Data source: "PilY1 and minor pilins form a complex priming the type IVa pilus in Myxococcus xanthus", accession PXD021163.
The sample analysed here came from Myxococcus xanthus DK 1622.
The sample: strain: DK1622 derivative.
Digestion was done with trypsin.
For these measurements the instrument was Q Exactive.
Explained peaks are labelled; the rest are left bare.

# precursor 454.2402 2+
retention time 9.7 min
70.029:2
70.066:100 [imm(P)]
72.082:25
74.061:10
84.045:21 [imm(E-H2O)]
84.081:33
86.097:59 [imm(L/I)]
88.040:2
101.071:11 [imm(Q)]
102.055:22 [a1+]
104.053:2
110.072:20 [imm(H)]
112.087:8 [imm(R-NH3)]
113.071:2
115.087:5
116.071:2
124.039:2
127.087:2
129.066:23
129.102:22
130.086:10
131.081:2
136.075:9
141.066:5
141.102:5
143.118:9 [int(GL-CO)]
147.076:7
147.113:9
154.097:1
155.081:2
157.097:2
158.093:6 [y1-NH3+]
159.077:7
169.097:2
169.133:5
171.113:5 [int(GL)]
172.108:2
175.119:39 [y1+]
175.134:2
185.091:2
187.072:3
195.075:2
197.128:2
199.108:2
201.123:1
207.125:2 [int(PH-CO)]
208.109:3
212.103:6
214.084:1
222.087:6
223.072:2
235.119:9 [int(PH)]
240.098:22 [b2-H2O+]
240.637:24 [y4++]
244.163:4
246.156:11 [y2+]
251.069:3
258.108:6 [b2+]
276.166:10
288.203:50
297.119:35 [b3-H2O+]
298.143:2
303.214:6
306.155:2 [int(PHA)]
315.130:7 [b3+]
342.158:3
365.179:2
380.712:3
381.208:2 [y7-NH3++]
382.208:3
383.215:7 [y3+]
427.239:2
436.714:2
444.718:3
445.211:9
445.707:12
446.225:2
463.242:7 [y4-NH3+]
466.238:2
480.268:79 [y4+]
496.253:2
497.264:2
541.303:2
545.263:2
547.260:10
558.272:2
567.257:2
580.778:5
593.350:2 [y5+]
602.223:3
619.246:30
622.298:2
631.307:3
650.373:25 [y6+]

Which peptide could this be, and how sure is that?
EQGLPHAR
Confidence: 0.99

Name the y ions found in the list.
y1, y2, y3, y4, y5 and y6.

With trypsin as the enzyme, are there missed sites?
No, none.

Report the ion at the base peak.
The m/z 70.066 peak is imm(P), meaning the immonium ion of proline.

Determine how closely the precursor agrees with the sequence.
Referenced to the computed m/z of 454.2409, the error is -1.4 ppm.